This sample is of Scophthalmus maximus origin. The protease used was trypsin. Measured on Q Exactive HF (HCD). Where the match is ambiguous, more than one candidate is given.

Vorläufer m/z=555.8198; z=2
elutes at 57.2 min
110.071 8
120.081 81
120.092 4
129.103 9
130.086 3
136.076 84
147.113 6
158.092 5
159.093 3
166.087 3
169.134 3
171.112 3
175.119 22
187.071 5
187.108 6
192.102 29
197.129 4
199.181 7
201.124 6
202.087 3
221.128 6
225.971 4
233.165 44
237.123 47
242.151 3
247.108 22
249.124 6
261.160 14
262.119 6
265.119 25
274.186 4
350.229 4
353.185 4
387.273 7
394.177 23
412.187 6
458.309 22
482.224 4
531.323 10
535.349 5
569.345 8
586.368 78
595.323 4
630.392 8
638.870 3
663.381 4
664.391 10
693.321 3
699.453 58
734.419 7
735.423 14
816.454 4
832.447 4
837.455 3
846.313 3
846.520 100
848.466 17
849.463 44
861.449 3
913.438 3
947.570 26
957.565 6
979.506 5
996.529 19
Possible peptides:
1. YTFIQALVR (99%)
Modified residues: none | Monoisotopic mass: 1109.6233 Da | Precursor mass error: +1.5 ppm | Matched intensity: 70% | Bond coverage: 8 of 8 | Precursor neutral mass: 1109.625 Da | Order not shown by the fragments: none
Fragment ions: 175.119 (y1), 274.186 (y2), 387.273 (y3), 458.309 (y4), 586.368 (y5), 699.453 (y6), 350.229 (y6(2+)), 846.520 (y7), 947.570 (y8), 265.119 (b2), 412.187 (b3), 837.455 (b7), 158.092 (y1-NH3), 569.345 (y5-NH3), 247.108 (b2-H2O), 394.177 (b3-H2O), 237.123 (a2), 221.128 (int. TF-CO), 233.165 (int. FI-CO), 242.151 (int. IQ), 249.124 (int. TF), 261.160 (int. FI), 120.081 (immonium F), 136.076 (immonium Y)